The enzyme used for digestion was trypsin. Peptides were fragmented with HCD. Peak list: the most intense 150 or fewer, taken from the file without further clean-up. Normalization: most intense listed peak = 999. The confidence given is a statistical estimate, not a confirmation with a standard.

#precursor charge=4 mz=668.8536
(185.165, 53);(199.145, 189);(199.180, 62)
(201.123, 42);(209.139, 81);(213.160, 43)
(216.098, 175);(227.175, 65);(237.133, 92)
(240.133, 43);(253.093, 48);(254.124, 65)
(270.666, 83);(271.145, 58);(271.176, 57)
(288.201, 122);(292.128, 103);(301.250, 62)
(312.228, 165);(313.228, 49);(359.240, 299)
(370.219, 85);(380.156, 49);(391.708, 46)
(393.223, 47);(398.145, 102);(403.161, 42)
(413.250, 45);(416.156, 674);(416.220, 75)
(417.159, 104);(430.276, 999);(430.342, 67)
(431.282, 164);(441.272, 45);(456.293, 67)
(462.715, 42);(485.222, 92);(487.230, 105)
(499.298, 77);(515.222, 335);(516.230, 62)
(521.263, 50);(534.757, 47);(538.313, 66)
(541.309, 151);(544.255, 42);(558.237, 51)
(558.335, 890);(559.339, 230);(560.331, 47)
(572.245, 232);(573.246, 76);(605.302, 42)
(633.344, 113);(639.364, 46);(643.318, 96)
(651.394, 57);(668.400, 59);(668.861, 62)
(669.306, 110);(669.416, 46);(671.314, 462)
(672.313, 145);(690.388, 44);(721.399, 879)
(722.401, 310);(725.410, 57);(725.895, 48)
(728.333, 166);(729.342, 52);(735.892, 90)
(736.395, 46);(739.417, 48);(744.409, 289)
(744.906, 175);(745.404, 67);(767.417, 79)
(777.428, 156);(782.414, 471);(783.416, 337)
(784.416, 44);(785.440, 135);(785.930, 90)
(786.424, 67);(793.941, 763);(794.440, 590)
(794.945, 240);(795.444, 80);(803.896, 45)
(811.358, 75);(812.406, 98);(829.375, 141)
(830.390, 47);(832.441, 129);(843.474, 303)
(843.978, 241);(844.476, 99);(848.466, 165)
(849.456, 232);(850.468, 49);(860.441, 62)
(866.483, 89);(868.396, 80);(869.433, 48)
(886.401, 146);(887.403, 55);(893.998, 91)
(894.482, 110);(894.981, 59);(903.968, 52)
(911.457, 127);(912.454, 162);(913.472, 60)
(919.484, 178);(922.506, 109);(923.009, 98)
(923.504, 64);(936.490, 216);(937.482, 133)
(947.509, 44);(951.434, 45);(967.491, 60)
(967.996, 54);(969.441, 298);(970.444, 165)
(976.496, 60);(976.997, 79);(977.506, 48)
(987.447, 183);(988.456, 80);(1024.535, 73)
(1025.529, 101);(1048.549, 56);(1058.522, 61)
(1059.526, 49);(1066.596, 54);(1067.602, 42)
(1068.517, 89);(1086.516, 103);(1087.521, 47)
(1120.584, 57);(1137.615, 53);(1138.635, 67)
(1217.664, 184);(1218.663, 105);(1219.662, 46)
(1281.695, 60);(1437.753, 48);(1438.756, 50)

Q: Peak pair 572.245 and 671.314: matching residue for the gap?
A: The step is 99.069; valine (V) has residue mass 99.068 and matches it.

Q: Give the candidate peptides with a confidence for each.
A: YDHVGVGTGTVVNRPAISQYQAAIR
Confidence: very high
Lower-ranked matches: none found

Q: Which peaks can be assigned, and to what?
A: y4 = 430.28, y5 = 558.34, y6 = 721.40, y14++ = 793.94, b3 = 416.16, y14++ isotope = 794.44, b6 = 671.31, b4 = 515.22, y6 isotope = 722.40, y15++ = 843.47, y3 = 359.24, b10-H2O = 969.44, y13++ = 744.41, y15++ isotope = 843.98, y14++ 2nd isotope = 794.95, y7 = 849.46, b5 = 572.25, y5 isotope = 559.34, y8 = 936.49, int. VV = 199.15, y11 = 1217.66, b10 = 987.45, y13++ isotope = 744.91, int. SQ = 216.10, b7 = 728.33, b10-H2O isotope = 970.44, y4 isotope = 431.28, y5-NH3 = 541.31, b9 = 886.40, b6 isotope = 672.31, b8 = 829.38, y2 = 288.20, y17++ = 922.51, a4 = 487.23, y11 isotope = 1218.66, b3 isotope = 417.16, int. QY = 292.13, b11 = 1086.52, b3-H2O = 398.15, y15++ 2nd isotope = 844.48, b16++ = 812.41, y17++ isotope = 923.01, a6 = 643.32, int. HV = 237.13, b10-H2O++ = 485.22, y16++ = 894.00, y13-NH3++ = 735.89, b11-H2O = 1068.52, int. VNR = 370.22, int. HV-CO = 209.14, b10 isotope = 988.46, b9-H2O = 868.40, y14++ 3rd isotope = 795.44, b19++ isotope = 977.00, b5 isotope = 573.25, y13++ 2nd isotope = 745.40, y17++ 2nd isotope = 923.50, b17-NH3++ = 860.44, b4 isotope = 516.23, a11 = 1058.52, b19-H2O++ = 967.49, b19++ = 976.50, y2-NH3 = 271.18, b9 isotope = 887.40, b19-H2O++ isotope = 968.00, b18-NH3++ = 903.97, b7 isotope = 729.34, a11 isotope = 1059.53, int. DH = 253.09, b19++ 2nd isotope = 977.51, b11 isotope = 1087.52, int. HVGV = 393.22, b11-H2O++ = 534.76, y13-NH3++ isotope = 736.40, y11 2nd isotope = 1219.66, b16-NH3++ = 803.90, y4-NH3 = 413.25, int. TV = 201.12